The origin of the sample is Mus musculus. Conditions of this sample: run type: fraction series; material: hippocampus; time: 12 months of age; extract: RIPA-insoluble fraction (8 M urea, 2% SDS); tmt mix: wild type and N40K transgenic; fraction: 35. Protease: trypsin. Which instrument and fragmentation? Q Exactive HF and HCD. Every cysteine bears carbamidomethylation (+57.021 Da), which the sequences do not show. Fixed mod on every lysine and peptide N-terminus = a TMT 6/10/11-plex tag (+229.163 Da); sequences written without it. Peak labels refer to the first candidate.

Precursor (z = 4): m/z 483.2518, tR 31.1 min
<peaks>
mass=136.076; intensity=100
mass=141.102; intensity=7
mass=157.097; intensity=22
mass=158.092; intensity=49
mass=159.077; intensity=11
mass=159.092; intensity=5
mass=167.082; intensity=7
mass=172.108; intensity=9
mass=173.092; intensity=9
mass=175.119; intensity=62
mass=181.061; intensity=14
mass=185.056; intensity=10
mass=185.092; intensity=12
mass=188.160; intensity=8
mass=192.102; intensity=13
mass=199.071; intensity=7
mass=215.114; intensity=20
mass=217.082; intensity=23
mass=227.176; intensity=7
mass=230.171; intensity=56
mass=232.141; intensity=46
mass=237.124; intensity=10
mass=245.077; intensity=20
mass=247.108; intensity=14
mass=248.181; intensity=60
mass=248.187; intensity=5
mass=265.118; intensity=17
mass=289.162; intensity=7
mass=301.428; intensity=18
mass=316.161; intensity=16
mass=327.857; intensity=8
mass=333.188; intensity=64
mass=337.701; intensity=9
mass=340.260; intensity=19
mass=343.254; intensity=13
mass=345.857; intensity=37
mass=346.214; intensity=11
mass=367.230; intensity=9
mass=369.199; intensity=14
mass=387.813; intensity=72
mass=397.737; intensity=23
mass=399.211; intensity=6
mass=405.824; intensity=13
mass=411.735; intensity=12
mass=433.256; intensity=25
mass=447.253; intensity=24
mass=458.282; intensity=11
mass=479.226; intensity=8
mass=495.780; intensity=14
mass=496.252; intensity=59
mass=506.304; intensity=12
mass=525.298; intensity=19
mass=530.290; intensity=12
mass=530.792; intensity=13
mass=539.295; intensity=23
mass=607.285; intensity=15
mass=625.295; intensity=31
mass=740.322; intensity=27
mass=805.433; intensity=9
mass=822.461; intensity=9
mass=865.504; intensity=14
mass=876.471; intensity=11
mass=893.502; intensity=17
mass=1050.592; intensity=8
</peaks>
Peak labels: {"imm(Y)": 136.076, "y(3)": 333.188, "y(1)": 175.119, "y(4)": 496.252, "tag ion": 230.171, "y(1)-NH3": 158.092, "y(2)": 232.141, "y(5)": 625.295, "y(6)": 740.322, "b(6)²⁺": 447.253, "internal DE-CO": 217.082, "b(8)²⁺": 539.295, "internal PS-CO": 157.097, "internal DE": 245.077, "y(2)-NH3": 215.114, "internal YT": 265.118, "b(6)": 893.502, "y(3)-NH3": 316.161, "y(5)-H2O": 607.285, "internal YT-H2O": 247.108, "a(6)": 865.504, "b(7)²⁺": 495.780, "b(8)-H2O²⁺ M+1": 530.792, "b(2)-NH3": 506.304, "b(5)²⁺": 411.735, "internal PS": 185.092, "b(8)-H2O²⁺": 530.290, "internal TG": 159.077, "b(6)-NH3": 876.471, "b(4)²⁺": 346.214, "internal YT-CO": 237.124, "b(5)-NH3": 805.433, "b(4)-NH3²⁺": 337.701, "b(5)": 822.461, "b(1)": 367.230, "y(4)-NH3": 479.226, "internal PS-H2O": 167.082}
Matches:
1. HRPAMAPSIDEYTGR (confidence 0.99)
Calculated mass: 1928.9730 Da
Mass error: +2.7 ppm
Bonds covered: 12 of 14
From protein: RIMS-binding protein 2 (Rimbp2, Q80U40)
Protein positions: 834-848
Species: Mus musculus
Neutral mass: 1928.978 Da
Residues the ladder does not order: R2-A4